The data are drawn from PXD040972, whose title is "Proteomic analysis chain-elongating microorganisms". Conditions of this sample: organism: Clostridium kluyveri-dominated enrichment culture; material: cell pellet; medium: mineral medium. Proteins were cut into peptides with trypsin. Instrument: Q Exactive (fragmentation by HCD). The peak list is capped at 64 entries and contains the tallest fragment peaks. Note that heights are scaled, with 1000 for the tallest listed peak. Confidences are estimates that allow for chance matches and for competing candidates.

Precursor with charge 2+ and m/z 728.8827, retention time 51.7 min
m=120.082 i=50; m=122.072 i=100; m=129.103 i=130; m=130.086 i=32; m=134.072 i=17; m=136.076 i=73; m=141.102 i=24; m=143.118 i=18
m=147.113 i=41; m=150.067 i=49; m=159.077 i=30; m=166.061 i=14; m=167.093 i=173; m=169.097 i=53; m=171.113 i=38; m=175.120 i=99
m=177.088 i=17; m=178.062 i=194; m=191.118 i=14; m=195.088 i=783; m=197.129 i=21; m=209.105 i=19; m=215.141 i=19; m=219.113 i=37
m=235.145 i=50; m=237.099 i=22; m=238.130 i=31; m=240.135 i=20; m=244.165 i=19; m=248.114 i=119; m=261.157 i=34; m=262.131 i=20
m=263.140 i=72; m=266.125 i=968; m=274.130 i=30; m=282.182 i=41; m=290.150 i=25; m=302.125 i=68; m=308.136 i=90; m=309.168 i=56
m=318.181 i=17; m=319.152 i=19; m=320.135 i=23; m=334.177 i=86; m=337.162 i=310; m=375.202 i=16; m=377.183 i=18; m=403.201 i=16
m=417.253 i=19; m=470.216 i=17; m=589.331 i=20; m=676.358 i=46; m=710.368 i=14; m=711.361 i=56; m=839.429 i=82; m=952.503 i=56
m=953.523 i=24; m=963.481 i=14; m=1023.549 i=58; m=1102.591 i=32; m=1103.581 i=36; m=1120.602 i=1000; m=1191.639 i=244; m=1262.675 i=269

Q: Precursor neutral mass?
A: The expression (m/z − 1.00728) × 2 evaluates to 1455.751 Da.

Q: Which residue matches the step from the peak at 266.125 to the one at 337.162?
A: A residue mass of 71.037, that of alanine (A), matches the observed gap of 71.037.

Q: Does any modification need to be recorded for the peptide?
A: None.

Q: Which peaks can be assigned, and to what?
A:
y1: 175.120
y3: 375.202
y5: 589.331
y6: 676.358
y7: 839.429
y8: 952.503
y9: 1023.549
y10: 1120.602
y11: 1191.639
y12: 1262.675
b2: 195.088
b3: 266.125
b4: 337.162
y10-H2O: 1102.591
y10-NH3: 1103.581
b3-H2O: 248.114
b4-H2O: 319.152
a2: 167.093
a3: 238.130
a4: 309.168
int. AP-CO: 141.102
int. AP: 169.097
int. TL-H2O: 197.129
int. HA: 209.105
int. TL: 215.141
int. AAP: 240.135
int. PAL: 282.182
imm Y: 136.076

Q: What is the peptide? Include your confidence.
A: GHAAPALYSTLAER
Estimated confidence: 0.99
Runners-up: n/a

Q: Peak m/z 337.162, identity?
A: m/z 337.162 is labelled b4, which refers to the first 4 residues (GHAA), charge 1+.

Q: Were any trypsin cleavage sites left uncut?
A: No site was missed.

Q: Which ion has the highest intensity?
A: The annotation at m/z 1120.602 is y10, which stands for the last 10 residues (PALYSTLAER), charge 1+.